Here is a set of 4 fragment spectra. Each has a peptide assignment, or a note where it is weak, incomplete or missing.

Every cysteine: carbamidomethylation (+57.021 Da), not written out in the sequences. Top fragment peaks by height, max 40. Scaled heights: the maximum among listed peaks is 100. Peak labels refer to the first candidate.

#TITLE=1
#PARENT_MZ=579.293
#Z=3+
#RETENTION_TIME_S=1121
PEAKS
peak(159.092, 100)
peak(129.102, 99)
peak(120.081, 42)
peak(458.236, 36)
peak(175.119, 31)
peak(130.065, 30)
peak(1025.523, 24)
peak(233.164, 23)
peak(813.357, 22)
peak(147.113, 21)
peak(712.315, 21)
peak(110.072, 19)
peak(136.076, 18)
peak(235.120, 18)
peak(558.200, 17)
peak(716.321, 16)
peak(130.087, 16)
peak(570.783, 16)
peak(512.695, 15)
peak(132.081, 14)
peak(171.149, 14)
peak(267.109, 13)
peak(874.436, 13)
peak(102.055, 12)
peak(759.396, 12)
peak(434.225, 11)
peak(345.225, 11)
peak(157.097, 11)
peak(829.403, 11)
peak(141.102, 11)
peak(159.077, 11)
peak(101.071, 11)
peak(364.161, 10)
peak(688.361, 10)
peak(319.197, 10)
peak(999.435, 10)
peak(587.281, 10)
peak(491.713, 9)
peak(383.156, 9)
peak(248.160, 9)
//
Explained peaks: y1 175.119, y4 458.236, y5 587.281, y6 716.321, y7 829.403, y9 1025.523, b12++ 688.361, a2 233.164, internal PHE 364.161, imm E 102.055, imm H 110.072, imm F 120.081
What it could be: {"IFSPHEPVLEEPADR": "confident, 99%"}

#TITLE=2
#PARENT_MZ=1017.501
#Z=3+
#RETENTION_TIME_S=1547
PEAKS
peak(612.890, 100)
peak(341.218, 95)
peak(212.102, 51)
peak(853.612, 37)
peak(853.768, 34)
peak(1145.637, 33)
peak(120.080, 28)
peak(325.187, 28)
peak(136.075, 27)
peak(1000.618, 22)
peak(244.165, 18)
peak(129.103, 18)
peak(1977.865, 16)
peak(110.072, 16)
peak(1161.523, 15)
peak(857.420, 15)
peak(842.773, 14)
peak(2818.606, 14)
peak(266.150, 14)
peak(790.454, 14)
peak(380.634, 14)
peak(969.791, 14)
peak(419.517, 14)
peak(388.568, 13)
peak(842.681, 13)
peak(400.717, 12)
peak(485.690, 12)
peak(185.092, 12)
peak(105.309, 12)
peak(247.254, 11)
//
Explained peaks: none
What it could be: no peptide assigned

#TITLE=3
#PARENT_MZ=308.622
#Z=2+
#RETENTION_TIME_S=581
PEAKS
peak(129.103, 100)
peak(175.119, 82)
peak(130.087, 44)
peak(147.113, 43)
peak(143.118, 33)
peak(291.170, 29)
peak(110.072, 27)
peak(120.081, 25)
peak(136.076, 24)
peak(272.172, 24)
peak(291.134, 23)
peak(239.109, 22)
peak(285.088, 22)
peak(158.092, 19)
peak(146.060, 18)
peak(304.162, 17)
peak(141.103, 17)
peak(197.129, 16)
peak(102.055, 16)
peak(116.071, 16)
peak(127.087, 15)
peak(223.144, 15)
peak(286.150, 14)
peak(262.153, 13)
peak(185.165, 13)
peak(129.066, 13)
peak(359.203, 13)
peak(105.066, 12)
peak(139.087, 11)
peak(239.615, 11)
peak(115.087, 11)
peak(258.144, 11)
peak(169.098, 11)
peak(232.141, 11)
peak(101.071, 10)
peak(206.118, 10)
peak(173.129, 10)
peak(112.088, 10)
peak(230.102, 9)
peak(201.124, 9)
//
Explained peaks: none
What it could be: no confident match

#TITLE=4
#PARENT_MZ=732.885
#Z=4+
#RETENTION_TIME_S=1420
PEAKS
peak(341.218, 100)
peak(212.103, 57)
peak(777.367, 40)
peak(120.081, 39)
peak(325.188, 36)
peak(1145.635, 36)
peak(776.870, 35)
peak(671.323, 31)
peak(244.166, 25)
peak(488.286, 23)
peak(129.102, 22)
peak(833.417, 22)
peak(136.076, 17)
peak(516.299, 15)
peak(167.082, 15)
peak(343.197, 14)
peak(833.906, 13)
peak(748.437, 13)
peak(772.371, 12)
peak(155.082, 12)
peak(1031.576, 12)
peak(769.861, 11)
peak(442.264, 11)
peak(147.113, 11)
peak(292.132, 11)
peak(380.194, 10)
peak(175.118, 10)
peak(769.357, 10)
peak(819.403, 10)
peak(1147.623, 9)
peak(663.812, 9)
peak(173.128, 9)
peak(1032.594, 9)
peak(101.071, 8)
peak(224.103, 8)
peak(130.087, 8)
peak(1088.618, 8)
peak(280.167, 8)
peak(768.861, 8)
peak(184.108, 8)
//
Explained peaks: none
What it could be: no reliable match

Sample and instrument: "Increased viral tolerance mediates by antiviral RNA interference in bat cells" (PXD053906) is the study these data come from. Sample species: Pteropus alecto. Digestion of the proteins employed trypsin. The fragmentation method was HCD, and the measurements were made on Q Exactive HF.